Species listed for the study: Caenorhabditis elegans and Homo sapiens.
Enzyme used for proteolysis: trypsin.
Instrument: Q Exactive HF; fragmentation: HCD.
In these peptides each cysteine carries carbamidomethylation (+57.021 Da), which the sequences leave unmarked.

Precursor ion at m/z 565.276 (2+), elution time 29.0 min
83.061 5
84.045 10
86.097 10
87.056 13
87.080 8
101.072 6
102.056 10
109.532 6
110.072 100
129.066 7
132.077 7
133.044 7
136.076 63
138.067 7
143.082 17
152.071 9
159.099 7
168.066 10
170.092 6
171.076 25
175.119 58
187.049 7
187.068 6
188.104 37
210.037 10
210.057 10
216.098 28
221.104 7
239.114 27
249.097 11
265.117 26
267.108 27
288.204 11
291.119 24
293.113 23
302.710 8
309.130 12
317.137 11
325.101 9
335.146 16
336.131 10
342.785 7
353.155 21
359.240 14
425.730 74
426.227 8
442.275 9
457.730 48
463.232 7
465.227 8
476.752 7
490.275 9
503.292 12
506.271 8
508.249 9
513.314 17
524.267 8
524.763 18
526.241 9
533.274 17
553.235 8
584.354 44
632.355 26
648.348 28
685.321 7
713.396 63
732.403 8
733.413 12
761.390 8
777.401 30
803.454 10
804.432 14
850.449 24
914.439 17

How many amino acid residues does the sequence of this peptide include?
Residue count: 10.

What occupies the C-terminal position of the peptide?
Arginine, i.e. R.

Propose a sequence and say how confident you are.
NTHEAAM(ox)ALR
Certainty: 0.99

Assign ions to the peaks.
Imm-E-H2O 84.045, Imm-L/I 86.097, a1 87.056, Imm-E 102.056, Imm-H 110.072, y1 175.119, a2 188.104, b2 216.098, y2 288.204, b3-H2O 335.146, b3-NH3 336.131, b3 353.155, y3 359.240, y8-CH4SO^2 425.730, y4-CH4SO 442.275, y8^2 457.730, y4 506.271, y9^2 508.249, y5-CH4SO 513.314, prec-CH4SO^2 533.274, b5 553.235, y6-CH4SO 584.354, y6 648.348, y7-CH4SO 713.396, y7 777.401, y8-CH4SO 850.449, y8 914.439

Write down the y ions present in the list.
y1, y2, y3, y4, y6, y7, y8 and y9.

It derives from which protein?
Large ribosomal subunit protein uL22 (rpl-17, Q9BL19, Caenorhabditis elegans), residues 30 to 39.

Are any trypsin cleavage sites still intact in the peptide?
No.